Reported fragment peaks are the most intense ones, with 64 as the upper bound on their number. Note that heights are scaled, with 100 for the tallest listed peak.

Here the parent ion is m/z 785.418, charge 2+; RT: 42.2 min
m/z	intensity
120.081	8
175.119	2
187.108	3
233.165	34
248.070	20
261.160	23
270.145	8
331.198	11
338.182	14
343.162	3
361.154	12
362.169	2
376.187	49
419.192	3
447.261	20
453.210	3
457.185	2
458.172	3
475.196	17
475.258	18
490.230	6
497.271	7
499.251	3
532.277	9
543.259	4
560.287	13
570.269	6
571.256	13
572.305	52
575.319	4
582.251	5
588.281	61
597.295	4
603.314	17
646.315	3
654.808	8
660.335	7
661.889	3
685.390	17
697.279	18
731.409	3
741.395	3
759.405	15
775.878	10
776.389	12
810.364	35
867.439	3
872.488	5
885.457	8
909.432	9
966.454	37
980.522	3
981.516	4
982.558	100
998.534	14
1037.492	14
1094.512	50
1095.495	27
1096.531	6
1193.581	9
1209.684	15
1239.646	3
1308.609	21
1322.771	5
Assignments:
y3 +PSK 331.198
y6 +PGS 572.305
y7 +L 685.390
y10 +PTV 982.558
y12 +NL 1209.684
y13 +I 1322.771
y13++ 661.889
b2 +SC[Carbamidomethyl] 248.070
b3 +I 361.154
b4 +N 475.196
b5 +L 588.281
b8 +PTV 885.457
b9 +L 998.534
b12 +PGS 1239.646
b4-H2O 457.185
b4-NH3 458.172
b5-H2O 570.269
b5-NH3 571.256
b8-H2O 867.439
b9-H2O 980.522
b9-NH3 981.516
a5 560.287
Top candidate: SC[Carbamidomethyl]INLPTVLPGSPSK
Chance of being right: 0.99
Matched intensity: 42%; Cleavages seen: 7 of 14

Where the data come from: Recorded for this sample: run type: standard. Spectra were acquired by HCD fragmentation. Source: synthetic peptides.